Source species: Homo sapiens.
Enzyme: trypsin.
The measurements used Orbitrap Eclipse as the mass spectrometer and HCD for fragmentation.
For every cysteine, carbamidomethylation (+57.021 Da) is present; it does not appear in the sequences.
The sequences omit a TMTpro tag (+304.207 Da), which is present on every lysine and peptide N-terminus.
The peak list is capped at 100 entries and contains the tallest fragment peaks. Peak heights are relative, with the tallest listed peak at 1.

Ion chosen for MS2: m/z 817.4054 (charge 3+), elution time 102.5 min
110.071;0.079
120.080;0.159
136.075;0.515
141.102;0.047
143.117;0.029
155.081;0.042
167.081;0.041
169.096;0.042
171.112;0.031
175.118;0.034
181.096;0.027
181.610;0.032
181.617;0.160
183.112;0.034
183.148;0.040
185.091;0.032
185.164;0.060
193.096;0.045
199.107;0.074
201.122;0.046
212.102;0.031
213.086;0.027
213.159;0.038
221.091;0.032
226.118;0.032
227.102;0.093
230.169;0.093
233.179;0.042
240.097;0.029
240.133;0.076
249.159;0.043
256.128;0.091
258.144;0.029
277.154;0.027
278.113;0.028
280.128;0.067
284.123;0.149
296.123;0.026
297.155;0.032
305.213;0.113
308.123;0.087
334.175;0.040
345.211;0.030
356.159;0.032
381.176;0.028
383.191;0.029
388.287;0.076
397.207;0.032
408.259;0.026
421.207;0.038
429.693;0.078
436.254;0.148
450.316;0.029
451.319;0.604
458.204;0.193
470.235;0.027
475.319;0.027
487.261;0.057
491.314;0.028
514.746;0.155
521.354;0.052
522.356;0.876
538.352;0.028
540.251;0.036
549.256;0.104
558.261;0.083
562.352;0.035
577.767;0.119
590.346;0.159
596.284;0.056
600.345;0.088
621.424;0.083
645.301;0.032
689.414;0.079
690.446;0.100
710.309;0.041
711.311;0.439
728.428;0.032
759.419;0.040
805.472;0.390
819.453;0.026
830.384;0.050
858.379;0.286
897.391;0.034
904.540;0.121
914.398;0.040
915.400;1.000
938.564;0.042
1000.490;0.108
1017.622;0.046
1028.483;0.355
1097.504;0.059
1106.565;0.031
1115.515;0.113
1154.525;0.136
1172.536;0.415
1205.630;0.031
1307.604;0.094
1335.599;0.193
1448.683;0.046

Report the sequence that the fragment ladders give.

The precursor m/z of 817.4054 at charge 3+ translates to a neutral mass of 2449.194 Da.

y series, C-terminal residue first, counted from water plus a proton (19.018):
y1 451.319: +432.301 = K(+304.21)
y2 522.356: +71.037 = A
y3 621.424: +99.068 = V
Gap between the last y ion and the whole peptide (MH+): 1828.78 = a gap (residues unknown)

Take a proton (1.007) as the start and read the b series from the N-terminus:
b1 436.254: +435.247 = M with the terminal +304.21
b2 596.284: +160.030 = C(+57.02)
b3 711.311: +115.027 = D
b4 858.379: +147.068 = F
b5 915.400: +57.021 = G
b6 1028.483: +113.083 = L/I
b7 1115.515: +87.032 = S
b8 1172.536: +57.021 = G
b9 1335.599: +163.063 = Y
b10 1448.683: +113.084 = L/I

Across the two ladders, b 1448.683 to the complement of y 621.424: 381.10 = a gap (residues unknown)

The steps fix MCDFGLSGYL[gap 381.10]VAK, where a mass stands for residues that they leave open. Each L may be isoleucine.

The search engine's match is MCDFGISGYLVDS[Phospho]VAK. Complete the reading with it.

381.10 = VDS[Phospho] (calculated 381.094)
Its calculated mass is 2449.192 Da, and the precursor gives 2449.194.

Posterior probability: 0.99
Labelled peaks: 915.400: b5 | 522.356: y2 | 451.319: y1 | 136.075: imm. Y | 711.311: b3 | 1172.536: b8 | 805.472: y5-H3PO4 | 1028.483: b6 | 858.379: b4 | 1335.599: b9 | 120.080: imm. F | 436.254: b1 | 1154.525: b8-H2O | 904.540: y6-H3PO4 | 305.213: whole tag | 1115.515: b7 | 1000.490: a6 | 690.446: y4-H3PO4 | 1307.604: a9 | 308.123: internal-SGY | 621.424: y3 | 240.133: internal-GIS-H2O | 185.164: internal-LV-CO | 1097.504: b7-H2O | 596.284: b2 | 830.384: a4 | 201.122: internal-IS | 1017.622: y7-H3PO4 | 1448.683: b10 | 193.096: internal-GY-CO | 249.159: internal-YL-CO | 334.175: internal-GYL | 213.159: internal-LV | 421.207: internal-ISGY | 897.391: b5-H2O | 183.112: internal-IS-H2O | 221.091: internal-GY | 171.112: internal-GI | 143.117: internal-GI-CO | 258.144: internal-GIS | 277.154: internal-YL | 408.259: a1
Likely interfering peptide: GIDVQQVSLVINYDLPTNR, charge 3, m/z 816.79; its peaks: 175.118: y1 | 475.319: b2 | 487.261: y4 | 590.346: b3 | 600.345: y5 | 689.414: b4